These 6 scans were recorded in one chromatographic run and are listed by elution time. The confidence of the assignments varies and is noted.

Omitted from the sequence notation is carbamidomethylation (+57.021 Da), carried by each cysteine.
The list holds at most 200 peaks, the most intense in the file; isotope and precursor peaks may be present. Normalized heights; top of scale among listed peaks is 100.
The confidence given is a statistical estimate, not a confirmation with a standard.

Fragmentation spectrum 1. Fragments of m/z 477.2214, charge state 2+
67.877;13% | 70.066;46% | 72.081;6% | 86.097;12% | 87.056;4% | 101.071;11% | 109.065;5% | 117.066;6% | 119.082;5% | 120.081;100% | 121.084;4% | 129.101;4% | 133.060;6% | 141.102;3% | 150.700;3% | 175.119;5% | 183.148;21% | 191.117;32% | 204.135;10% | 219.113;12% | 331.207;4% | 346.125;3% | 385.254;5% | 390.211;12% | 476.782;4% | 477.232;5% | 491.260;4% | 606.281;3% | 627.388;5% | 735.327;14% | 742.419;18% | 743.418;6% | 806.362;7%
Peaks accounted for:
- y2 +GK, 204.14
- y3 +W, 390.21
- y4 +T, 491.26
- y5 +D, 606.28
- y6 +E, 735.33
- y7 +A, 806.36
- b2 +FA, 219.11
- y1-H2O, 129.10
- a2, 191.12
- int. EDT, 346.13
- imm F, 120.08
- imm F 13C, 121.08
Rank 1: FAEDTWGK
Confidence in the match: confident, 99%
Modified residues: none | Formula: C44H60N10O14 | Calculated mass: 952.4290 Da | Matched intensity: 52% | Protein match: Calreticulin (Q9STD3)

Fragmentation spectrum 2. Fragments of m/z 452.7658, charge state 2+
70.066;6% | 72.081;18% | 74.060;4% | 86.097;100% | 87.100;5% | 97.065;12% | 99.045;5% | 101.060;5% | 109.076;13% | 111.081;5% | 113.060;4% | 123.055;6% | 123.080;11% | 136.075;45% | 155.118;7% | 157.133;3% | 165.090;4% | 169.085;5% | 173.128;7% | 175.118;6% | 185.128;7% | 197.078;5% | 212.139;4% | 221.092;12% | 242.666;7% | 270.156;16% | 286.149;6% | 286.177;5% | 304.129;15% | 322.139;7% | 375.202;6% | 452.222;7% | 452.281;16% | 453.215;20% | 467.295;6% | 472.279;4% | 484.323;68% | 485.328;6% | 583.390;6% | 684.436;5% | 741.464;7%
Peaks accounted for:
- y1 +R, 175.12
- y4 +PIV, 484.32
- y4^2+, 242.67
- y5 +V, 583.39
- y6 +T, 684.44
- y7 +G, 741.46
- b2 +YG, 221.09
- b3 +T, 322.14
- y4-NH3, 467.30
- b3-H2O, 304.13
- imm P, 70.07
- imm V, 72.08
- imm T, 74.06
- imm L/I, 86.10
- imm Y, 136.08
- imm L/I 13C, 87.10
- y4 13C, 485.33
Rank 1: YGTVPIVR
Confidence in the match: confident, 99%
Modified residues: none | Formula: C42H69N11O11 | Calculated mass: 903.5178 Da | Matched intensity: 64%

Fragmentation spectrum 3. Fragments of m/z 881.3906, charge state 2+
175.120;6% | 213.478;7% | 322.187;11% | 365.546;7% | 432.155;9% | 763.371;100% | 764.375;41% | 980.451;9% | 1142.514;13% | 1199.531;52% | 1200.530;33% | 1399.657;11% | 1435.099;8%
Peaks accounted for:
- y1 +R, 175.12
- y2 +F, 322.19
- y7, 763.37
- y10 +YTD, 1142.51
- y11 +G, 1199.53
- y13 +SL, 1399.66
- b4-H2O, 432.16
- y7 13C, 764.38
- y11 13C, 1200.53
Rank 1: NTM[+15.9949]SLGYTDPASGEFR
Confidence in the match: probable, 90%
Modified residues: oxidation on M3 | Formula: C74H112N20O28S | Calculated mass: 1760.7676 Da | Matched intensity: 90% | Protein match: Peptidase M3A/M3B catalytic domain-containing protein (CHLRE_01g023350v5, A0A2K3E673)

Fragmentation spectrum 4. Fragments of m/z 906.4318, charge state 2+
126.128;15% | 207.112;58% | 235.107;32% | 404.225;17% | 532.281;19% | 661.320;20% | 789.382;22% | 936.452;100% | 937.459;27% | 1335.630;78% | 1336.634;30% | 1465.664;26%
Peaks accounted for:
- y4, 404.23
- y5 +Q, 532.28
- y6 +E, 661.32
- y7 +Q, 789.38
- y8 +F, 936.45
- y12, 1335.63
- b2 +AY, 235.11
- a2, 207.11
- y8 13C, 937.46
- y12 13C, 1336.63
Rank 1: AYLEGNDIFQEQAASR
Confidence in the match: probable, 90%
Modified residues: none | Formula: C78H118N22O28 | Calculated mass: 1810.8486 Da | Matched intensity: 91% | Protein match: Protein phosphatase (CHLRE_06g257850v5, A0A2K3DMI8)

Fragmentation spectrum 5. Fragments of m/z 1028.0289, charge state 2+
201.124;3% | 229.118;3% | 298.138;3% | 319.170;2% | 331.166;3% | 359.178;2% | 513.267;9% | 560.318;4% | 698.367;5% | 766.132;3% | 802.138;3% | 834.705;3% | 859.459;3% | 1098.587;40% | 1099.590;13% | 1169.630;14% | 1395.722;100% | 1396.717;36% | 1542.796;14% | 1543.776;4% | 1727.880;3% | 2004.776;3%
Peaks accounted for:
- y3 +SGR, 319.17
- y6 +AAV, 560.32
- y9 +AVE, 859.46
- y12 +PAA, 1098.59
- y13 +A, 1169.63
- y15 +PE, 1395.72
- y15^2+, 698.37
- y16 +F, 1542.80
- y19 +GGA, 1727.88
- b2 +DI, 229.12
- b6, 513.27
- a2, 201.12
- int. PEA, 298.14
- y12 13C, 1099.59
- y15 13C, 1396.72
Rank 1: DIVGGAFPEAPAAAVEAAVSGR
Confidence in the match: probable, 90%
Modified residues: none | Formula: C90H143N25O30 | Calculated mass: 2054.0433 Da | Matched intensity: 92% | Protein match: Uncharacterized protein (CHLRE_03g183400v5, A8JH83)

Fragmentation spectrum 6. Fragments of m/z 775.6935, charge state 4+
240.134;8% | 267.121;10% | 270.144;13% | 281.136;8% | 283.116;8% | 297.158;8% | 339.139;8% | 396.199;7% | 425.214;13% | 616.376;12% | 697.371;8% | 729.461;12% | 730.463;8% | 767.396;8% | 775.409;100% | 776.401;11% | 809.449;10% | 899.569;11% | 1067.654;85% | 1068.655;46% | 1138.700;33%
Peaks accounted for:
- y5, 616.38
- y6 +L, 729.46
- y8 +AV, 899.57
- y10 +PA, 1067.65
- y11 +A, 1138.70
- b3-H2O, 270.14
- int. APA, 240.13
- int. PQAQ, 425.21
- y6 13C, 730.46
- y10 13C, 1068.66
Rank 1: SSIVAPAASALGAGLAPQAQSLAPAAVLSQLLR
Confidence in the match: possible, 60%
Other contenders: something unlisted (possible, 40%)

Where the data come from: Sample from Chlamydomonas reinhardtii. Soluble secretome of mating Chlamydomonas reinhardtii gametes (plus and minus mixed) was analysed to find proteases and cleaved extracellular matrix proteins such as pherophorins. Proteins were fractionated by SDS-PAGE gel slices and identified by LC-MS/MS. Runs are replicate secretome preparations without a comparison between conditions. The sample: material: soluble secretome of mating gametes; extract: SDS-PAGE gel slice, tryptic digest. Enzyme used for proteolysis: trypsin. Spectrometer: Orbitrap Fusion.